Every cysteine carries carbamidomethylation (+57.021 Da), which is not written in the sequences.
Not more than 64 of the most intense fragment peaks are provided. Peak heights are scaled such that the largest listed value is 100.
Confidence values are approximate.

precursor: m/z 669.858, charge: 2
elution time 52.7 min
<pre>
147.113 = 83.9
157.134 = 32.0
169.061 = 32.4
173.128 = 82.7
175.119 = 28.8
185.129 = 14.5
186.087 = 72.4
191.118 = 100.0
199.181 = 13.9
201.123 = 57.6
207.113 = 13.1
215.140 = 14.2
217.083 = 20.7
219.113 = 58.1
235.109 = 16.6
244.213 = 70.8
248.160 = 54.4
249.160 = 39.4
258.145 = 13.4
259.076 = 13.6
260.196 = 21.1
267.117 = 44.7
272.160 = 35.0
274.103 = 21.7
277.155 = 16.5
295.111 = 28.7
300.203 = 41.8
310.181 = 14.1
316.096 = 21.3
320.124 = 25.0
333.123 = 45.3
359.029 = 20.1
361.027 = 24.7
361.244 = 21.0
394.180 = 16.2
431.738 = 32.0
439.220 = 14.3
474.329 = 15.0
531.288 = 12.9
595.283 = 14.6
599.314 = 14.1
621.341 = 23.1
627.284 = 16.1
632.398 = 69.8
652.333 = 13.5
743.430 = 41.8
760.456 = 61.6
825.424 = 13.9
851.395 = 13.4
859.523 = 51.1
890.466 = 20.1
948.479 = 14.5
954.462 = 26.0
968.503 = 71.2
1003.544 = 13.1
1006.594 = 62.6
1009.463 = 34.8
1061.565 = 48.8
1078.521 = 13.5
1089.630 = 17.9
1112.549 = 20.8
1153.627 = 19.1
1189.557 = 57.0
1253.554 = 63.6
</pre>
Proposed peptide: GQM[Oxidation]FVQGTLITK
Confidence: high
Alternatives: n/a
Modified residues: oxidation on M3; Theoretical neutral mass: 1337.7013 Da; Matched intensity: 34%; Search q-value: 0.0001; Taxon: Entamoeba histolytica; Measured neutral mass: 1337.701 Da
Annotation: {"147.113": "y1", "169.061": "b2-NH3", "186.087": "b2", "248.160": "y2", "272.160": "int GTL", "316.096": "b3-NH3", "333.123": "b3", "361.244": "y3", "394.180": "int M[Oxidation]FV", "474.329": "y4", "632.398": "y6", "743.430": "y7-NH3", "760.456": "y7", "859.523": "y8", "1006.594": "y9", "1089.630": "y10-CH4SO", "1153.627": "y10"}

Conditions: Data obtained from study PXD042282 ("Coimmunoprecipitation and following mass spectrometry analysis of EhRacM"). Sample species: Entamoeba histolytica HM-1:IMSS. Sample conditions: strain: HM-1:IMSS; material: trophozoites; genotype: HA-EhRacM overexpression; treatment: DSP crosslinking; medium: BIS medium; extract: anti-HA co-immunoprecipitation eluate. The proteins had been digested by trypsin. These spectra were measured on Orbitrap Fusion Lumos.